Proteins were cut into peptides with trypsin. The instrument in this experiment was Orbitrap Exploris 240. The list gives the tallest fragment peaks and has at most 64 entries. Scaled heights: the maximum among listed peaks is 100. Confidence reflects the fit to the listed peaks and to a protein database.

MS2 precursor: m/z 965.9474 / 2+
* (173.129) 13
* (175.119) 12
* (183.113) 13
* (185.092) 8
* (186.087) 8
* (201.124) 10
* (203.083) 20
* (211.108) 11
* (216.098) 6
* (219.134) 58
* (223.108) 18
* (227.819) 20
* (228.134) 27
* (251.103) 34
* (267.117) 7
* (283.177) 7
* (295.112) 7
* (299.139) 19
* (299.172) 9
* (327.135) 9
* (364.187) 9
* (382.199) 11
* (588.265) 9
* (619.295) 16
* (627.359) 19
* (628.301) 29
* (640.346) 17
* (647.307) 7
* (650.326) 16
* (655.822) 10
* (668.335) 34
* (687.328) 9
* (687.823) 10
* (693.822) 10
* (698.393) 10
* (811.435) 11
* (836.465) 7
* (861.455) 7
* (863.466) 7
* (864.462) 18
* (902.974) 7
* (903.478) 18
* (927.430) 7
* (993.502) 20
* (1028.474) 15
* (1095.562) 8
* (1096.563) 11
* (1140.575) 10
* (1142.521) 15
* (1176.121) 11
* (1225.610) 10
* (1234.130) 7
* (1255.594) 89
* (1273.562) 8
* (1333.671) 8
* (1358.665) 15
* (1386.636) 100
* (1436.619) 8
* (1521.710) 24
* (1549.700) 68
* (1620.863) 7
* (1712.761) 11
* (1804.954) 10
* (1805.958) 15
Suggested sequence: LNTTTHPVEFDMYYSL
Probability correct: 0.99
Other contenders: none in contention
Formula: C88H127N19O28S | Monoisotopic mass: 1929.8819 Da | Matched intensity: 65% | Bonds covered: 9 of 15 | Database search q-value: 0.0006 | Order taken from the database: L1-N2, T3-H6, P7-V8, S15-L16
Labelled peaks: 219.134 (y2+) | 382.199 (y3+) | 228.134 (b2+) | 668.335 (b6+) | 864.462 (b8+) | 993.502 (b9+) | 1140.575 (b10+) | 1255.594 (b11+) | 628.301 (b11++) | 1386.636 (b12+) | 693.822 (b12++) | 1549.700 (b13+) | 1712.761 (b14+) | 201.124 (y2-H2O+) | 364.187 (y3-H2O+) | 211.108 (b2-NH3+) | 650.326 (b6-H2O+) | 619.295 (b11-H2O++) | 640.346 (a6+) | 836.465 (a8+) | 1521.710 (a13+) | 216.098 (internal NT) | 223.108 (internal YS-CO) | 251.103 (internal YS) | 267.117 (internal MY-CO) | 295.112 (internal MY) | 299.139 (internal YY-CO) | 327.135 (internal YY) | 588.265 (internal PVEFD)